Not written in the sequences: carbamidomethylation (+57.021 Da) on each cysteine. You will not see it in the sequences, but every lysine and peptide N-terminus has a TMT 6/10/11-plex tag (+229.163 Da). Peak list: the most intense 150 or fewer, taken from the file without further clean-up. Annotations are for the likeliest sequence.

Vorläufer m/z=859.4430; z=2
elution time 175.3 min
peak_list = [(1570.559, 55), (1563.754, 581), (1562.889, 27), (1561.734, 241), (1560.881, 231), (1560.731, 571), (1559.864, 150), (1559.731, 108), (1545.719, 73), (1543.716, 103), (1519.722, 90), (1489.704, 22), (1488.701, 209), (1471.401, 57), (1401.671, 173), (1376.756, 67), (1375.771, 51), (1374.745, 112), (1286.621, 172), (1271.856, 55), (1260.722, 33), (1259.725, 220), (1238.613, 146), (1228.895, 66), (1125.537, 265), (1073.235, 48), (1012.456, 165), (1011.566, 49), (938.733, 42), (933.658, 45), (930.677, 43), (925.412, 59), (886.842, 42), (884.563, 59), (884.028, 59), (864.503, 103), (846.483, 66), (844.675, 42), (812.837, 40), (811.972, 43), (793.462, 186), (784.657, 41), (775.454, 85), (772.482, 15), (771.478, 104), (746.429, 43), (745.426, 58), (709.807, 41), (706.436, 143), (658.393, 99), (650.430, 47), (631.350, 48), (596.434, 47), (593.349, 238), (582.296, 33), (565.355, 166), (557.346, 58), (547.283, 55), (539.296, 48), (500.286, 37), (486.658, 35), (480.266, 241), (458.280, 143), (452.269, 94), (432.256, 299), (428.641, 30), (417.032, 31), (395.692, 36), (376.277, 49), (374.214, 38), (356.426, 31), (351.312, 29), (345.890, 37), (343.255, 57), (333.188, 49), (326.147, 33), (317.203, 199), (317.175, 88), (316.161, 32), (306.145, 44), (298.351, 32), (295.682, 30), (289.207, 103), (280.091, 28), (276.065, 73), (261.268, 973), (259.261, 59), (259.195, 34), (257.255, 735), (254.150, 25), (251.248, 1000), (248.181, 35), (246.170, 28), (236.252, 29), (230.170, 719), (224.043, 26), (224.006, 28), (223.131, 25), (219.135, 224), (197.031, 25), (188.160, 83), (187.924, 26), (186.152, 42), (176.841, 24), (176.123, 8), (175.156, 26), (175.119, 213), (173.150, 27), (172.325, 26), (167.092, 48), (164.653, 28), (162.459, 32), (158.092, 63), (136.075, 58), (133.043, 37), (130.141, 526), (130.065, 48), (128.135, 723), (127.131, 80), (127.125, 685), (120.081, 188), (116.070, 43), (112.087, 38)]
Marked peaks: immonium R-NH3 112.09, immonium F 120.08, tag reporter 127.13, tag reporter 127.13, tag reporter 128.14, tag reporter 130.14, immonium C(cam) 133.04, immonium Y 136.08, y1-NH3 158.09, y1 175.12, y1 iso1 176.12, whole tag 230.17, a1 289.21, int. SAF 306.15, y3-NH3 316.16, b1 317.20, y3 333.19, y4 432.26, a2 452.27, b2 480.27, y5 547.28, a3 565.36, b3 593.35, b4 706.44, b5-H2O 775.45, b5 793.46, b6-H2O 846.48, b6 864.50, y8 925.41, b7 1011.57, y9 1012.46, y10 1125.54, y11 1238.61, b9 1286.62, y12 1401.67
Candidate peptides:
1. SYILSAFCDVTGR - 99%
Modified residues: only the fixed ones
Share of listed intensity explained: 42%
Bonds covered: 11 of 12
Residues the ladder does not order: T11-G12

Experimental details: Sampled organism(s): Mytilus galloprovincialis. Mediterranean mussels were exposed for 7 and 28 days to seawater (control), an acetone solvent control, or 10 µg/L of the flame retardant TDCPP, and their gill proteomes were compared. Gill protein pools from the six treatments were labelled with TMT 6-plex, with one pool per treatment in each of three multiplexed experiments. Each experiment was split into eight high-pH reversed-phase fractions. Conditions of this sample: run type: fraction series; material: gills; mixed conditions: control, solvent control (acetone) and TDCPP 10 µg/L at 7 and 28 days; extract: high pH reversed-phase peptide fraction; fraction: fraction 7. Protein cleavage by trypsin. MS/MS acquired on LTQ Orbitrap Elite.